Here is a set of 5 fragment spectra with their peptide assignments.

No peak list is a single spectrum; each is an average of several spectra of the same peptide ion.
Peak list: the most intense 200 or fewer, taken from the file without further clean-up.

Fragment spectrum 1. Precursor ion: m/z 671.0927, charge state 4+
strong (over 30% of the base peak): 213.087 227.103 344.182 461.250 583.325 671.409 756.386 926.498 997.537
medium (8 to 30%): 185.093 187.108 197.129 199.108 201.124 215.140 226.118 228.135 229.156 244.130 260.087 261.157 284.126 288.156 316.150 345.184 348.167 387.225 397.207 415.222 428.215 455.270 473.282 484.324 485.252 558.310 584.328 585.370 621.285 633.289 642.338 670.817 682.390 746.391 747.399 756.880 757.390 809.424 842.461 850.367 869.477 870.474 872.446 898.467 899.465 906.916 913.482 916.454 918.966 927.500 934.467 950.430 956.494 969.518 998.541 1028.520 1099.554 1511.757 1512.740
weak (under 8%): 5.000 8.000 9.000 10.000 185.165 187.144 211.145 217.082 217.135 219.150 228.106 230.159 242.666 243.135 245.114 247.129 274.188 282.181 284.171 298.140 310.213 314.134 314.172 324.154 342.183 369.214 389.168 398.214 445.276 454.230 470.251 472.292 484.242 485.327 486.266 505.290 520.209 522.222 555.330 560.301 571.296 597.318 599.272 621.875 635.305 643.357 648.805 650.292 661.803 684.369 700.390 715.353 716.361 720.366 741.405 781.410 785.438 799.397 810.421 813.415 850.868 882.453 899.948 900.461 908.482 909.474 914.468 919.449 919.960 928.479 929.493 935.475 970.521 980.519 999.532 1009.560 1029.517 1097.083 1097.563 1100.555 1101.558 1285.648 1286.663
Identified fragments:
284.171,y2
470.251,y3
520.209,b5
571.296,y4
633.289,b6
642.338,y5
741.405,y6
746.391,b7
747.399,b7 13C
756.386,y14++
756.880,y14++ 13C
757.390,y14++ 13C2
842.461,y7
913.482,y8
918.966,y17++
1028.520,y9
1029.517,y9 13C
1099.554,y10
1100.555,y10 13C
1101.558,y10 13C2
1285.648,y12
1286.663,y12 13C
1511.757,y14
1512.740,y14 13C
Likeliest peptide: MSSVDILVPDLPESVADATVATWHK, highly likely, 90%
Modified residues: none
Chemical formula: C119H189N29O39S
Calculated mass: 2680.3418 Da
Share of listed intensity explained: 14%
Backbone bonds with an ion: 15 of 24
Species: Escherichia coli
Order taken from the database: M1-D5, P9-L11, P12-E13, S14-V15, H24-K25

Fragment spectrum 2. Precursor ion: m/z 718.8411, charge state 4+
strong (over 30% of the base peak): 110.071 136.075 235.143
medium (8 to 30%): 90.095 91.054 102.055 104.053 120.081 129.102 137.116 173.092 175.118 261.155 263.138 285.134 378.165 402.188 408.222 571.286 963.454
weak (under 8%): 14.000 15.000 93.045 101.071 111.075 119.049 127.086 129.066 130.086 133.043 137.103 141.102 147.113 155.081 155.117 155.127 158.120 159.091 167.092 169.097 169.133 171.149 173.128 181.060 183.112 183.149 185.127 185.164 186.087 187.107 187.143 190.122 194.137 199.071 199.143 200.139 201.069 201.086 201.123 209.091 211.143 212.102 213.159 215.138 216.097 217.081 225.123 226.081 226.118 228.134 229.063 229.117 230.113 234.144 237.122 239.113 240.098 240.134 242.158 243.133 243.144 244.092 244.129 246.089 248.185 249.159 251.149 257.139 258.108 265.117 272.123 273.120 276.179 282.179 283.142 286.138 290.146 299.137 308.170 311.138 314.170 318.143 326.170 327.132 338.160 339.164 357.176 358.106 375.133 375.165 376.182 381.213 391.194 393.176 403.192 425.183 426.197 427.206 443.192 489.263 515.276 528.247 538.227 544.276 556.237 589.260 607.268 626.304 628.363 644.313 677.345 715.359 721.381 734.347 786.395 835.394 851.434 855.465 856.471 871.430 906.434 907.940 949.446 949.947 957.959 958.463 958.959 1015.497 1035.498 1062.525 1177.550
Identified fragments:
102.055,Imm-E
120.081,Imm-F
129.102,y1-H2O
130.086,y1-NH3
136.075,Imm-Y
147.113,y1
212.102,GAT-H2O internal
228.134,VGA internal
230.113,GAT internal
243.144,y2-H2O
244.129,y2-NH3
261.155,y2
272.123,DVG internal
314.170,VDV internal
378.165,YVD internal
391.194,y3-NH3
393.176,GATY internal
408.222,y3
425.183,YFN internal
571.286,y4
734.347,y5
835.394,y6
906.434,y7
963.454,y8
1062.525,y9
1177.550,y10
Likeliest peptide: NGRNYDDEDILKYVDVGATYYFNK, highly likely, 90%
Modified residues: none
Chemical formula: C129H186N32O43
Calculated mass: 2871.3352 Da
Share of listed intensity explained: 34%
Backbone bonds with an ion: 10 of 23
Order taken from the database: N1-V14

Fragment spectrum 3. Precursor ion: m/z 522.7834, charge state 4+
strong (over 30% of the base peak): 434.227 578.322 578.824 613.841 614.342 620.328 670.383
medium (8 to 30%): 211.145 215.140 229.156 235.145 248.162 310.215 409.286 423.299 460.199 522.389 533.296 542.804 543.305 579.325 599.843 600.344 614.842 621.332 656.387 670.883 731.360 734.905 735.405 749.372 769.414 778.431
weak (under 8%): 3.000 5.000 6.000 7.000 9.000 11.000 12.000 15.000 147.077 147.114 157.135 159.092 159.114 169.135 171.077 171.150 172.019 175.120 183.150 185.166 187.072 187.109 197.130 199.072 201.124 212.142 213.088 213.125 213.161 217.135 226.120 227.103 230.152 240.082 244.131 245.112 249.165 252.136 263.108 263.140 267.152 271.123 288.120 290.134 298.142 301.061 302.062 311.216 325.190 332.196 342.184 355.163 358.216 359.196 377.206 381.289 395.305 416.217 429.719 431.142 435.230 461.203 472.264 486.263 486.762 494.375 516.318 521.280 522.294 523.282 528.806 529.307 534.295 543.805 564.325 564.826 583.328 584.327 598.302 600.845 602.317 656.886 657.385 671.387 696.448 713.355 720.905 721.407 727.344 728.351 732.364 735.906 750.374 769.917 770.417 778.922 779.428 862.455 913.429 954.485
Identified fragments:
147.114,y1
159.114,SV-CO internal
187.072,GE internal
187.109,SV internal
226.120,SVG-H2O internal
230.152,y2-H2O
244.131,SVG internal
248.162,y2
249.165,y2 13C
267.152,y5++
271.123,b2-NH3
288.120,GET internal
359.196,y3-H2O
377.206,y3
416.217,y4-H2O
429.719,b7++
434.227,y4
435.230,y4 13C
460.199,b4
461.203,b4 13C
486.263,b8++
486.762,b8++ 13C
533.296,y5
534.295,y5 13C
542.804,b9++
543.305,b9++ 13C
543.805,b9++ 13C2
578.322,b10++
578.824,b10++ 13C
579.325,b10++ 13C2
602.317,y6-H2O
613.841,b11++
614.342,b11++ 13C
614.842,b11++ 13C2
620.328,y6
621.332,y6 13C
670.383,b12++
670.883,b12++ 13C
671.387,b12++ 13C2
731.360,y7-H2O
732.364,y7-H2O 13C
734.905,b13++
735.405,b13++ 13C
735.906,b13++ 13C2
749.372,y7
750.374,y7 13C
769.414,b14-H2O++
769.917,b14-H2O++ 13C
770.417,b14-H2O++ 13C2
862.455,y8
954.485,b8-NH3
Likeliest peptide: MRGDIREILAALESVGETK, almost certain, 99%
Modified residues: none
Chemical formula: C88H154N26O30S
Calculated mass: 2087.1045 Da
Share of listed intensity explained: 66%
Backbone bonds with an ion: 13 of 18
Order taken from the database: M1-D4, I5-E7

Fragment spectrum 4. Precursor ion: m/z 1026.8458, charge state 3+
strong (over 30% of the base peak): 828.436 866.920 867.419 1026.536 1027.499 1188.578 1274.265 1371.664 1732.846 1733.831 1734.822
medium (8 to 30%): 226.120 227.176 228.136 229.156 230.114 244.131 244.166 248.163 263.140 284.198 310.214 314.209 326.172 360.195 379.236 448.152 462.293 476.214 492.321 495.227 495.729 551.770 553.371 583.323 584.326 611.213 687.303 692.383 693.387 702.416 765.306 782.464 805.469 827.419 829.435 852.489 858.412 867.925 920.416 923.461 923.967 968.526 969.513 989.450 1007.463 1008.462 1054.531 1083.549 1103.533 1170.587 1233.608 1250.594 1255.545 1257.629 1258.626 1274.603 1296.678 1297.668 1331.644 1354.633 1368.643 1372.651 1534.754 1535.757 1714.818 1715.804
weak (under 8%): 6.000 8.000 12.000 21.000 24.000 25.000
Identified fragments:
227.176,II internal
248.163,y2
310.214,PLV internal
314.209,SII internal
448.152,b4
462.293,y4
476.214,PTYN internal
611.213,b5
692.383,y6
693.387,y6 13C
805.469,y7
858.412,y15-NH3++
866.920,y15++
867.419,y15++ 13C
867.925,y15++ 13C2
920.416,b8
923.461,y16++
923.967,y16++ 13C
968.526,y8
969.513,y8 13C
989.450,b9-H2O
1007.463,b9
1008.462,b9 13C
1083.549,y9
1103.533,b10-NH3
1170.587,y10
1233.608,b11
1257.629,y11
1258.626,y11 13C
1354.633,y12-NH3
1371.664,y12
1372.651,y12 13C
1534.754,y13
1535.757,y13 13C
1714.818,y15-H2O
1715.804,y15-H2O 13C
1732.846,y15
1733.831,y15 13C
1734.822,y15 13C2
Likeliest peptide: MSNDYPLVSIIIPTYNSSDYITETLTK, almost certain, 99%
Modified residues: none
Chemical formula: C138H216N30O47S
Calculated mass: 3077.5155 Da
Share of listed intensity explained: 51%
Backbone bonds with an ion: 16 of 26
Order taken from the database: M1-D4, P6-V8, P13-T14, T22-E23, T24-L25, T26-K27

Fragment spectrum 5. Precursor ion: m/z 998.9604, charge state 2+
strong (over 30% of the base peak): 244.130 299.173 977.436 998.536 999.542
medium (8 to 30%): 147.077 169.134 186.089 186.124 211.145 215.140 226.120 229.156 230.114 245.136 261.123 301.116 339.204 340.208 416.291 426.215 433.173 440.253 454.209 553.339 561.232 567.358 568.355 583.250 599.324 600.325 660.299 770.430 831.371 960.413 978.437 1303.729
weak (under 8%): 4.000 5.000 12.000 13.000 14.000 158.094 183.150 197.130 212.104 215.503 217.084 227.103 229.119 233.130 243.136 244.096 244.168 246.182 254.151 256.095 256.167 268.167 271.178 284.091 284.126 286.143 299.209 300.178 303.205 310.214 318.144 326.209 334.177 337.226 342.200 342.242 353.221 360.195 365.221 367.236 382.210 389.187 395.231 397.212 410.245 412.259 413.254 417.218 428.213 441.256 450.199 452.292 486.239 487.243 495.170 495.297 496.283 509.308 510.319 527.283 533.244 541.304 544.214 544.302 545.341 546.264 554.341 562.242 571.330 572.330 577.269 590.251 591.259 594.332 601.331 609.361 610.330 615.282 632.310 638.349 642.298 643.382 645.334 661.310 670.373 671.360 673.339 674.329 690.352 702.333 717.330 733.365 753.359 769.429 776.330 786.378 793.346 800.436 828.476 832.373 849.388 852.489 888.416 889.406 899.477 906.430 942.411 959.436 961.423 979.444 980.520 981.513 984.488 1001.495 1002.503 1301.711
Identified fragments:
147.077,y1
244.096,y2-NH3
261.123,y2
301.116,y3-NH3
318.144,y3
395.231,b4-H2O
413.254,b4
417.218,y4
642.298,y6-H2O
660.299,y6
661.310,y6 13C
673.339,b6-H2O
674.329,b6-NH3
717.330,y7
889.406,b8-H2O
959.436,y9-H2O
960.413,y9-NH3
961.423,y9-NH3 13C
977.436,y9
978.437,y9 13C
979.444,y9 13C2
1002.503,b9-H2O
Likeliest peptide: N[Deamidated]ALIDYDTLPYGDQVGNQ, highly likely, 90%
Modified residues: deamidation on N1
Chemical formula: C87H129N21O33
Calculated mass: 1995.9062 Da
Share of listed intensity explained: 17%
Backbone bonds with an ion: 8 of 17
Species: Escherichia coli
Order taken from the database: N1-I4, D5-L9, P10-Y11, D13-Q14

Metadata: The sample material stems from Escherichia coli. The spectra were recorded with HCD fragmentation.